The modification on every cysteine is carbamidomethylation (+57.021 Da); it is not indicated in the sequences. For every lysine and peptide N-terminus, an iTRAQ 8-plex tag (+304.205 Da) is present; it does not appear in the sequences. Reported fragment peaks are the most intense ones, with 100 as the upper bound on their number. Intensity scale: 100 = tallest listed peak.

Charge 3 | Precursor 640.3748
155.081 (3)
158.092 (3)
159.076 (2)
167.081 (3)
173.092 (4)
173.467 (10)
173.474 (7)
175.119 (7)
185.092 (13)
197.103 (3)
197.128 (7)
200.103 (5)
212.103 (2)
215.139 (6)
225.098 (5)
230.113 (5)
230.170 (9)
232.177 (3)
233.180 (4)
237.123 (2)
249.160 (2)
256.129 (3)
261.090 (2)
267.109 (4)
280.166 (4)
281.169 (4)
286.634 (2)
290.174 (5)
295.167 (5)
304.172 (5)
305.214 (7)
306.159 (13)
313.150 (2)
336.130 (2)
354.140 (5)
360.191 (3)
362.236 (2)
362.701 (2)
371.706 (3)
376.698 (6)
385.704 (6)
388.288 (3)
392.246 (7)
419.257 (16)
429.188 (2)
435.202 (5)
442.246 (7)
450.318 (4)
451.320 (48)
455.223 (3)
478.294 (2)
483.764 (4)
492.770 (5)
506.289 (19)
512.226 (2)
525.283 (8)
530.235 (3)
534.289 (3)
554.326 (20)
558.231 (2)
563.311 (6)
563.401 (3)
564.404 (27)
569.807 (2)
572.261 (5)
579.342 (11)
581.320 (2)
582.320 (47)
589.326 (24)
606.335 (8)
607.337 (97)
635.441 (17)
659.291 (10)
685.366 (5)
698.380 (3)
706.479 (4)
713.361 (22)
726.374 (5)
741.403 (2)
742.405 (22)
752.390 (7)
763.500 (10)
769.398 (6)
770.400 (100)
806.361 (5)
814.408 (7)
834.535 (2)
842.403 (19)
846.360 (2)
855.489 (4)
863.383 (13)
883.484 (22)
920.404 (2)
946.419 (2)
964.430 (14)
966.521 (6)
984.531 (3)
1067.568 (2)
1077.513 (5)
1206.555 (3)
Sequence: SNTYITTAGAALK [99%]
Modifications: only the fixed ones
Elemental formula: C71[13C]14H143N21[15N]2O26
Precursor mass error: +2.1 ppm
Share of listed intensity explained: 52%
Source protein: Cysteine--tRNA ligase (YNL247W, P53852)
Taxon: Saccharomyces cerevisiae
Fragment annotation:
m/z 155.08: int(TA-H2O)
m/z 173.09: int(TA)
m/z 197.13: int(IT-H2O)
m/z 200.10: int(AGA)
m/z 212.10: int(TAG-H2O)
m/z 215.14: int(IT)
m/z 230.11: int(TAG)
m/z 305.21: cleaved tag
m/z 392.25: b1
m/z 451.32: y1
m/z 478.29: a2
m/z 506.29: b2
m/z 564.40: y2
m/z 579.34: a3
m/z 589.33: b3-H2O
m/z 607.34: b3
m/z 635.44: y3
m/z 706.48: y4
m/z 742.41: a4
m/z 752.39: b4-H2O
m/z 763.50: y5
m/z 770.40: b4
m/z 834.54: y6
m/z 855.49: a5
m/z 883.48: b5
m/z 966.52: b6-H2O
m/z 984.53: b6
m/z 1067.57: b7-H2O

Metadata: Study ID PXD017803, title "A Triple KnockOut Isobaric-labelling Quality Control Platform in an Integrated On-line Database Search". Sample species: Saccharomyces cerevisiae. Peptides were generated by digestion with trypsin. MS/MS fragmentation: HCD.